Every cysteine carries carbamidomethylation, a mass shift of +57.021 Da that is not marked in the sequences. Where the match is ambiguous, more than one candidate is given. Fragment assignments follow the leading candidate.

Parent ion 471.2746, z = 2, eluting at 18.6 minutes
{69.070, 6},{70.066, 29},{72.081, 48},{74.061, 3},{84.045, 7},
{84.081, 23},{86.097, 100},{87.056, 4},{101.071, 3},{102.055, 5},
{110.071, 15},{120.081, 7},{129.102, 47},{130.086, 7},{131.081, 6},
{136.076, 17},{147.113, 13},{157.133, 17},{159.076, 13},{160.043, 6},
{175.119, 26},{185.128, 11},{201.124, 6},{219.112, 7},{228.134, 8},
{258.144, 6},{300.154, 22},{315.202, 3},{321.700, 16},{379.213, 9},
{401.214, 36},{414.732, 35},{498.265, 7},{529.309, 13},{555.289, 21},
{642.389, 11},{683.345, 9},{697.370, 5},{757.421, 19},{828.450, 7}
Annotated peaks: y1+ +R at 175.119, y3+ +PE at 401.214, y4+ +K at 529.309, y5+ +L at 642.389, y5++ at 321.700, y6+ +D at 757.421, y6++ at 379.213, y7+ +A at 828.450, y7++ at 414.732, b2+ +IA at 185.128, b3+ +D at 300.154, a2+ at 157.133, P immonium at 70.066, E-H2O immonium at 84.045, K-NH3 immonium at 84.081, L/I immonium at 86.097, E immonium at 102.055
Possible peptides:
1) IADLKPER - 99%
Molecular formula: C41H72N12O13
Precursor mass error: +0.5 ppm
Bond coverage: 6 of 7
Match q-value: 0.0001

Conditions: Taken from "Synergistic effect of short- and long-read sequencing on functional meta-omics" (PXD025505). Digestion was done with trypsin. The mass spectrometer was Q Exactive HF.